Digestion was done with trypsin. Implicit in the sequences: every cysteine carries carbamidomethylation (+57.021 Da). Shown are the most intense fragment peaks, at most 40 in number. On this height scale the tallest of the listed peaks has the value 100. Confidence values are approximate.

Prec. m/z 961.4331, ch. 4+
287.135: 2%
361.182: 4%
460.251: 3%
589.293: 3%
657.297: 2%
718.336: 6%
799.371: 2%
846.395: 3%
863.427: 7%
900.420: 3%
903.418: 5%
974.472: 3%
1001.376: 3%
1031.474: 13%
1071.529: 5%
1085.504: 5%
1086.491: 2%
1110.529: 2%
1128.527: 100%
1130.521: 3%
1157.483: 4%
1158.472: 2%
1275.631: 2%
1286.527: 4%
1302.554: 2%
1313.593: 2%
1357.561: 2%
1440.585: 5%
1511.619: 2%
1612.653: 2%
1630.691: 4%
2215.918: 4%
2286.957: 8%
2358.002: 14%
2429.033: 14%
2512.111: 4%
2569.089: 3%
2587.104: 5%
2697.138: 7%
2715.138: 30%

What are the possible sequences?
1) MMTEQDHQGVEATATPTSHYAAATGQPAGGQEEVGER [confident, 99%]

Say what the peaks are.
1128.527 y11; 2715.138 b26; 2429.033 b23; 2358.002 b22; 1031.474 y10; 2286.957 b21; 2697.138 b26-18; 718.336 y6; 903.418 y8; 1440.585 b13-18; 2587.104 b25; 1286.527 b11; 2512.111 b24-18; 1630.691 b15; 1157.483 b10; 361.182 y3; 2215.918 b20; 589.293 y5; 460.251 y4; 846.395 y7; 2569.089 b25-18; 1001.376 b8; 1110.529 y11-18; 1357.561 b12; 1511.619 b14-18; 1313.593 y13; 1612.653 b15-18; 287.135 y2-17; 657.297 y13^2

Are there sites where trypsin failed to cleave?
No, none.

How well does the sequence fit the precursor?
A theoretical m/z of 961.4300 puts the error at +3.3 ppm.

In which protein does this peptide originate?
Uncharacterized protein (SMACR_06571, A0A8S8ZXA8), residues 385 to 421.

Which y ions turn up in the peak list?
y3, y4, y5, y6, y7, y8, y10, y11 and y13.